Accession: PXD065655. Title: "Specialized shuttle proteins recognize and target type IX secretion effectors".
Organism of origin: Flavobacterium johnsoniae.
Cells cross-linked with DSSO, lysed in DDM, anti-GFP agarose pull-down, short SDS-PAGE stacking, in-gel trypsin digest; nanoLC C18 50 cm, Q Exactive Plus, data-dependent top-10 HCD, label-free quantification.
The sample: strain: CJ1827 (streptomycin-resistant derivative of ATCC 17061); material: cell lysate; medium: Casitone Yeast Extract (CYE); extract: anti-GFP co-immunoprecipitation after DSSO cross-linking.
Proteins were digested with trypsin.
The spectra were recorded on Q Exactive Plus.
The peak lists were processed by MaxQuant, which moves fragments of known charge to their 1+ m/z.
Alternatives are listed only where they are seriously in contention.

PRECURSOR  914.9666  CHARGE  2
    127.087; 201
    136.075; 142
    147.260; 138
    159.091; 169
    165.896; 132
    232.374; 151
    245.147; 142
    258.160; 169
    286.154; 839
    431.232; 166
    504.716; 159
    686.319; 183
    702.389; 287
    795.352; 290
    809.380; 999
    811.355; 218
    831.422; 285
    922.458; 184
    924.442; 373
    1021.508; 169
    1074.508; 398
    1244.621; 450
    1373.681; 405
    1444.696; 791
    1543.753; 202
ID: VWVAEGLNEEGTIAQGR
Probability: 99%
Also possible: n/a
Share of listed intensity explained: 54%; Backbone bonds with an ion: 8 of 16; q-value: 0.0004; Organism: Flavobacterium johnsoniae; Measured neutral mass: 1827.919 Da
Peak assignments:
* 159.091 = Imm-W
* 258.160 = a2
* 286.154 = b2
* 431.232 = y4
* 702.389 = y7
* 831.422 = y8
* 1074.508 = y10
* 1244.621 = y12
* 1373.681 = y13
* 1444.696 = y14
* 1543.753 = y15